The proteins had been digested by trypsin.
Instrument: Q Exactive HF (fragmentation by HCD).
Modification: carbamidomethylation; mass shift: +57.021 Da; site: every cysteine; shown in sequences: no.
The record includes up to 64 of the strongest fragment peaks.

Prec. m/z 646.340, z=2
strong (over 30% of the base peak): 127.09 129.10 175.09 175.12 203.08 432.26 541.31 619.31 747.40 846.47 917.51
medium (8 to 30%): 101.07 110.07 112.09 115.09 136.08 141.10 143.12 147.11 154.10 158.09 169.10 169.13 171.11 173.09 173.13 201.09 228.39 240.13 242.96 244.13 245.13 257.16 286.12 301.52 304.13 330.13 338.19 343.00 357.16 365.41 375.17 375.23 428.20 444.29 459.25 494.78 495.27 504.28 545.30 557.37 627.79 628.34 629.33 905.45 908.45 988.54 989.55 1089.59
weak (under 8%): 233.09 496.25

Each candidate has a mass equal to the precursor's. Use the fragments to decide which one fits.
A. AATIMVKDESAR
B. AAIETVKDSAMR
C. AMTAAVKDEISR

Option C, AMTAAVKDEISR. Compare the matched b and y ions: 2 for A, 1 for B and 15 for C.

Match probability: 0.99
Assigned peaks:
112.09,immonium R-NH3
143.12,int AV-CO
158.09,y1-NH3
171.11,int AV
173.09,int TA
175.09,a2
175.12,y1
203.08,b2
233.09,int MT
244.13,int KD
245.13,y2-NH3
286.12,b3-H2O
304.13,b3
357.16,b4-H2O
375.17,b4
375.23,y3
428.20,b5-H2O
459.25,y8++
494.78,y9++
504.28,y4
545.30,y10++
619.31,y5
747.40,y6
846.47,y7
917.51,y8
988.54,y9
1089.59,y10